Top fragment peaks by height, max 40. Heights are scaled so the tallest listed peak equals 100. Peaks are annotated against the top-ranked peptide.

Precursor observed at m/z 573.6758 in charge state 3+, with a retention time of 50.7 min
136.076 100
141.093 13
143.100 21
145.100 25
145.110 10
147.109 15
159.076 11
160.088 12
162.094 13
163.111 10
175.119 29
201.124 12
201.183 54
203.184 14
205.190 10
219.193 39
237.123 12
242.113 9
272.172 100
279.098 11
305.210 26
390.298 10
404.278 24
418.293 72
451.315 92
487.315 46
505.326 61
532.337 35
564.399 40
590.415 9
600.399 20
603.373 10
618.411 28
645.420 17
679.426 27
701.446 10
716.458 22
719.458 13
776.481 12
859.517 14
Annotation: immonium Y 136.076 | y1 451.315 | b1 418.293 | b2 505.326 | b2-H2O 487.315 | y2 564.399 | b3 618.411 | y3 679.426 | cleaved tag 305.210 | b3-H2O 600.399 | b6-H2O 859.517 | b4 719.458 | b5 776.481 | internal SI 201.124 | internal TG 159.076 | internal YD 279.098 | a1 390.298 | b4-H2O 701.446 | a3 590.415
Peptide candidates:
- (+304.21)-LSITGTYDLK(+304.21), 0.99
Elemental formula: C64[13C]14H131N17[15N]2O23; Matched intensity: 56%; Source protein: Alpha-1-antitrypsin (SERPINA1, P01009); Position in protein: 315-324; Species: Homo sapiens; Measured neutral mass: 1718.006 Da

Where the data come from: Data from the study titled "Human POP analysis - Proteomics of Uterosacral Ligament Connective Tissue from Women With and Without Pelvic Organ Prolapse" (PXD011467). Sample source (organism): Homo sapiens. The sample: material: uterosacral ligament connective tissue. The peptides come from proteins digested with trypsin. Acquired on Q Exactive.